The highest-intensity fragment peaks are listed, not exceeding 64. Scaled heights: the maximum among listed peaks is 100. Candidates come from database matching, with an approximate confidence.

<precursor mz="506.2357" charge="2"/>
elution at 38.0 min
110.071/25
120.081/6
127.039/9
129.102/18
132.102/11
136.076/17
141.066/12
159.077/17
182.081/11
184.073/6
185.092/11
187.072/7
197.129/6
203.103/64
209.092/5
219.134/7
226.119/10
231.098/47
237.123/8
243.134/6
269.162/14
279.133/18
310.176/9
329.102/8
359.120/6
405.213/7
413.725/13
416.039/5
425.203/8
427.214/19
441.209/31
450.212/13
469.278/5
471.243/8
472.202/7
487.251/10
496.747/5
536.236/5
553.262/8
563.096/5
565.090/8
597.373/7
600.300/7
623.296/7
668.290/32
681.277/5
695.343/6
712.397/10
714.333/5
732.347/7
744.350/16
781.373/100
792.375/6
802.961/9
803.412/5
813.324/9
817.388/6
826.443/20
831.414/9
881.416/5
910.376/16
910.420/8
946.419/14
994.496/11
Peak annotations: 136.08 imm Y, 182.08 y1, 203.10 a2, 231.10 b2, 310.18 y2, 359.12 DQD internal, 425.20 y3, 472.20 IDQD internal, 536.24 y4-NH3, 553.26 y4, 668.29 y5, 781.37 y6, 910.42 y7
Call: TEIDQDKY [0.99]
Modifications: none; Precursor mass error: +1.2 ppm; Organism: Homo sapiens
Probably mixed in: GENDKSLHL, 2+, precursor 506.76. Ions: 132.10 y1, 187.07 b2, 269.16 y2, 469.28 y4, 597.37 y5, 712.40 y6, 744.35 b7, 826.44 y7, 881.42 b8

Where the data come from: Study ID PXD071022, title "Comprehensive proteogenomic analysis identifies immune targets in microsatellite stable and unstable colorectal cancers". organism=Homo sapiens. Sample conditions: material: primary tumor tissue (large intestine); clinical group: colorectal adenocarcinoma; extract: HLA class I peptides (W6/32 immunoprecipitation). Was there a digestion step? No, the peptides were measured without protease treatment. MS instrument: Orbitrap Ascend.